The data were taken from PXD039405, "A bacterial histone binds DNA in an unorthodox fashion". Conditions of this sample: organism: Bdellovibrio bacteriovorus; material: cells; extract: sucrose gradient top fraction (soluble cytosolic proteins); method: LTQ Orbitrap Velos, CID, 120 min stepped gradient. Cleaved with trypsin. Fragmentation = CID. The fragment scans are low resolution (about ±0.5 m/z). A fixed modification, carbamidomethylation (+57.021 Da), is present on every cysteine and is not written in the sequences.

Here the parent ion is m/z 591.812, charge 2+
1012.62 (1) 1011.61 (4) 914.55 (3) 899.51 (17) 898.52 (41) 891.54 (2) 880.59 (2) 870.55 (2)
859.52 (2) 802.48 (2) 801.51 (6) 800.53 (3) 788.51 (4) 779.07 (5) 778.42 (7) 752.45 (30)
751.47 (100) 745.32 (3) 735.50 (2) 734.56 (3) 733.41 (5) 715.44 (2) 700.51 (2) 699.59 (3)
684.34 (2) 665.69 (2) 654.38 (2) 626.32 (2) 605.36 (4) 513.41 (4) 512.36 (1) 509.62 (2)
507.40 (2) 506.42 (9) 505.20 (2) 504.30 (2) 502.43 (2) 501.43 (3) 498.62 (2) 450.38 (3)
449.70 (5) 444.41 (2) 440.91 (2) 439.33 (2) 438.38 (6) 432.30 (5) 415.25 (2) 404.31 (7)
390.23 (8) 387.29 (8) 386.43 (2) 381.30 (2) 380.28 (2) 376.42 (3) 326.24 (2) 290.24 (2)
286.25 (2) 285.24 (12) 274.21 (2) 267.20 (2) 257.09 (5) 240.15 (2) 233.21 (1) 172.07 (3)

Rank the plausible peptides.
GNIFPTDYKK - near certain

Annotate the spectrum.
  172.07 b2
  285.24 b3
  376.42 y6(2+)
  404.31 a4
  432.30 b4
  438.38 y3
  439.33 y3 M+1
  501.43 a5
  506.42 y8(2+)
  654.38 y5
  733.41 y6-H2O
  745.32 b7
  751.47 y6
  752.45 y6 M+1
  898.52 y7
  899.51 y7 M+1
  1011.61 y8
  1012.62 y8 M+1

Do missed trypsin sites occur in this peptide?
1, after K9.

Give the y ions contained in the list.
y3, y5, y6, y7 and y8.